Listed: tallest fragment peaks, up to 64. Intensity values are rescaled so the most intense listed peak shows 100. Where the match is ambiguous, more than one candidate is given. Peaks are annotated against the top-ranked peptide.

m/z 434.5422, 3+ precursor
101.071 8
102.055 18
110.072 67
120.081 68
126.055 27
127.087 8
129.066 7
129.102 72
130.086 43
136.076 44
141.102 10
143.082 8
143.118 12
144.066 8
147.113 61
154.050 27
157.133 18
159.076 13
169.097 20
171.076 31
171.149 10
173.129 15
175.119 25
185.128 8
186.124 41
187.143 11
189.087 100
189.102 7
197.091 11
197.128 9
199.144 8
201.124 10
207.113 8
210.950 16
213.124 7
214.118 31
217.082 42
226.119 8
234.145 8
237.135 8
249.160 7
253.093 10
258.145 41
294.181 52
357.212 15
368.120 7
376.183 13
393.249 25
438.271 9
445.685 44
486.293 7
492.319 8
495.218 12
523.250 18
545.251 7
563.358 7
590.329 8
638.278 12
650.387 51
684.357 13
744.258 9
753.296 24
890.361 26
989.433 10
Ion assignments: 147.11 [y_1] | 376.18 [y_4] | 523.25 [y_5] | 638.28 [y_6] | 890.36 [y_8] | 445.69 [y_8^2+] | 989.43 [y_9] | 495.22 [y_9^2+] | 214.12 [b_2] | 129.10 [y_1-H2O] | 130.09 [y_1-NH3] | 197.09 [b_2-NH3] | 186.12 [a_2] | 368.12 [int(HDD)] | 110.07 [immonium H] | 120.08 [immonium F]
Candidate sequences:
1. VNVVHDDFGGDK: high, 99%
Mods: none; Precursor mass error: -0.0 ppm; Intensity explained: 39%; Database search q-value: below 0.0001; Protein: LD21545p (cg12129, Q7JW66); Species: Drosophila melanogaster; Order not shown by the fragments: V1-N2, H5-D6, G9-D11

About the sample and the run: The biological source of the sample is Drosophila melanogaster. Enzymatic digestion was performed using trypsin. Fragmentation was carried out by HCD, with Q Exactive as the instrument.